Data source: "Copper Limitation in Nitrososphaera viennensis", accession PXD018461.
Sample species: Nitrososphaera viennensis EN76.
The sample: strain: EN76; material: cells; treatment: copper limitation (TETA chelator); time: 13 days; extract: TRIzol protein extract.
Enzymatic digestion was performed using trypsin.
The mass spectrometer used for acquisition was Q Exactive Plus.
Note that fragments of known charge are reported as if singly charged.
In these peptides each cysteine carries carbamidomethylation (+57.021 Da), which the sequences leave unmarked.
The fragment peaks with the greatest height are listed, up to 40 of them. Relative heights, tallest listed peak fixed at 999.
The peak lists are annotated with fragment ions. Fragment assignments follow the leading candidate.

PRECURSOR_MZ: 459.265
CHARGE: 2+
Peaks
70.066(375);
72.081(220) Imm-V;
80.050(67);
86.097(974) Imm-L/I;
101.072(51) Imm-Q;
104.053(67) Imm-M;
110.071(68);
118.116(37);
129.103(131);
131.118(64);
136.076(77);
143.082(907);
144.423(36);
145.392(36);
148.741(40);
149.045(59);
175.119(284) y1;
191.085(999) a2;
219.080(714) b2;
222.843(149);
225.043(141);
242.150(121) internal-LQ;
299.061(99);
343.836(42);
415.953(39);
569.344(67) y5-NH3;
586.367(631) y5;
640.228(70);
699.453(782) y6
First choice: SMLQAVLR 90%
Modified residues: none | Elemental formula: C39H72N12O11S | Theoretical neutral mass: 916.5164 Da | Explained intensity: 67% | Cleavages seen: 3 of 7 | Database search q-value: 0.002 | Protein match: Roadblock/LAMTOR2 domain-containing protein (NVIE_007270, A0A060HP40) | Position in protein: 51-58 | Species: Nitrososphaera viennensis | Precursor neutral mass: 916.515 Da | Residues the ladder does not order: S1-M2, Q4-L7